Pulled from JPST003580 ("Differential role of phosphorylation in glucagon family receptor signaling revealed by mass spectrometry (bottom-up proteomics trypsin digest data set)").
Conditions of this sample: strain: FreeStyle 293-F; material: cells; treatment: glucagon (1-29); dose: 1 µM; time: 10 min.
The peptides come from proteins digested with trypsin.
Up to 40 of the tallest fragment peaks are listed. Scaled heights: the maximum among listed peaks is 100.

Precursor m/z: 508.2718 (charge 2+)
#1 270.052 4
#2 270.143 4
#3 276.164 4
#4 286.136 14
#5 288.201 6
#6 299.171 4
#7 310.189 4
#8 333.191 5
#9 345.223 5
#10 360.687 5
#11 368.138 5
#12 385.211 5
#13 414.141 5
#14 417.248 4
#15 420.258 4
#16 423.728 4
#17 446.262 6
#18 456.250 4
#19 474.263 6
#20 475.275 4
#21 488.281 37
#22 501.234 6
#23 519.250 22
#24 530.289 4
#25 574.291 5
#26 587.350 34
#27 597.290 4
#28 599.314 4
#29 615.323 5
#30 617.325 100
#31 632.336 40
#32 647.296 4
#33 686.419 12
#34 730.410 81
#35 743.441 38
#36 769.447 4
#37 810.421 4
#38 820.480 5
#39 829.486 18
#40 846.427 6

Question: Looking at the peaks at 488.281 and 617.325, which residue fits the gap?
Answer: Taking the difference yields 129.044, in agreement with glutamate (E), residue mass 129.043.

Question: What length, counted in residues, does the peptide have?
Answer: 9 residues long.

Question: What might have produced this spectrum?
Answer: GEVIEAELR
Match confidence: secure

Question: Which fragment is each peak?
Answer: y5+ 617.325 | y6+ 730.410 | y4+ 488.281 | y7+ 829.486 | b3+ 286.136 | y2+ 288.201 | y3+ 417.248 | b6+ 599.314

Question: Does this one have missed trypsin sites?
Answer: No.